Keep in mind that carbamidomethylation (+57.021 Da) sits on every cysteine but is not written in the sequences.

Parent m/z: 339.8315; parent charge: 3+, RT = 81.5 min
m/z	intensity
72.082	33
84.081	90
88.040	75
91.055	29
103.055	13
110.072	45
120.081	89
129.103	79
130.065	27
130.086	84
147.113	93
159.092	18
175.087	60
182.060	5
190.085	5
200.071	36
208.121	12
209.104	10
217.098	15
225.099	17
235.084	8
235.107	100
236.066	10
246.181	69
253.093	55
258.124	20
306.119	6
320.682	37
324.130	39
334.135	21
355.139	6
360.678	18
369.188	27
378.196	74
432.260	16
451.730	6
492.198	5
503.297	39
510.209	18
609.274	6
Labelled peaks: 147.113 y1+, 246.181 y2+, 432.260 y3+, 503.297 y4+, 320.682 y5++, 378.196 y6++, 451.730 y7++, 129.103 y1-H2O+, 130.086 y1-NH3+, 208.121 y3-NH3++, 369.188 y6-H2O++, 88.040 a1+, 235.107 a2+, 209.104 int(HA), 225.099 int(DH-CO), 253.093 int(DH), 258.124 int(AW), 324.130 int(DHA), 510.209 int(DHAW), 72.082 immonium V, 84.081 immonium K-NH3, 110.072 immonium H, 120.081 immonium F, 159.092 immonium W
Peptide matches:
#1 DFDHAWVK	99%
Modifications: none | Elemental formula: C48H64N12O13 | Monoisotopic mass: 1016.4716 Da | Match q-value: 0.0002 | Neutral mass: 1016.473 Da | Order not fixed by the main ion series: none

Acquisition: Conditions of this sample: organism: Helicobacter pylori. The proteins were cleaved with trypsin.